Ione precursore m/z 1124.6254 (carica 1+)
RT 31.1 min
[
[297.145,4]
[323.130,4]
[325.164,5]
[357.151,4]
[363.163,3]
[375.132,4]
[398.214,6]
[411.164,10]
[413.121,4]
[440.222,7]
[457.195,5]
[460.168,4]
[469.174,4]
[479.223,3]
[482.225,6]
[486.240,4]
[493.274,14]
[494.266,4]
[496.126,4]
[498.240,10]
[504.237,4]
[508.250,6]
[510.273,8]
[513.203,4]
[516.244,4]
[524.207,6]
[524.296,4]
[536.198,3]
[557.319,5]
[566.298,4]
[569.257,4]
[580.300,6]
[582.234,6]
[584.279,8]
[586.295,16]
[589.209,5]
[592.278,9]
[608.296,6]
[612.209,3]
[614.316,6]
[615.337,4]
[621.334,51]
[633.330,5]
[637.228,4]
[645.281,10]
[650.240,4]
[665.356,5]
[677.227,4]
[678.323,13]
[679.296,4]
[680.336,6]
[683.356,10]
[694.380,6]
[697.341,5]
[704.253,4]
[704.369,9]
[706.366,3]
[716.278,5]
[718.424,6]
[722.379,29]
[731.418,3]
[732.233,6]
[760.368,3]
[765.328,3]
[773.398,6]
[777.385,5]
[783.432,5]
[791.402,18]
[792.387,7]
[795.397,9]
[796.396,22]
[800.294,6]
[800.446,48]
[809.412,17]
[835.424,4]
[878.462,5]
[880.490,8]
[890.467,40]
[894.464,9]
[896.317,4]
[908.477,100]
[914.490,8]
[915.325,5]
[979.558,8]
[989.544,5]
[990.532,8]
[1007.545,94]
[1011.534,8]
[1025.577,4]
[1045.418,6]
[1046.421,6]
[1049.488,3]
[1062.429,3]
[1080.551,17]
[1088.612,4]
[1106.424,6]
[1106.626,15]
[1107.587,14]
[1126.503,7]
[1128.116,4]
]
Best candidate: IPNPAQTSVVV (0.99)
Modified residues: none; Formula: C50H85N13O16; Share of listed intensity explained: 49%; Bond coverage: 9 of 10; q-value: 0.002; From protein: Integrin beta-4 (ITGB4, P16144); Residues: 1577-1587; Order not shown by the fragments: P4-A5
Annotated peaks: 800.446 y(8), 914.490 y(9), 1011.534 y(10), 493.274 b(5), 621.334 b(6), 722.379 b(7), 809.412 b(8), 908.477 b(9), 1007.545 b(10), 615.337 y(6)-NH3, 704.369 b(7)-H2O, 791.402 b(8)-H2O, 792.387 b(8)-NH3, 890.467 b(9)-H2O, 989.544 b(10)-H2O, 694.380 a(7), 880.490 a(9), 979.558 a(10), 508.250 int. PNPAQ

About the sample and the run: Derived from Homo sapiens. Pleural effusion cells lysed; HLA class I complexes immunoprecipitated with W6/32 on Protein A resin, eluted with 10% acetic acid, filtered through a 5 kDa cutoff; Evosep One Whisper 20 SPD, timsTOF Pro 2 DDA with iRT peptides. Conditions of this sample: material: pleural effusion cells; clinical group: epithelioid malignant pleural mesothelioma; extract: HLA class I peptides (W6/32 immunoprecipitation). The peptides were not produced by a protease digestion step. Data acquired on Bruker Daltonics timsTOF series.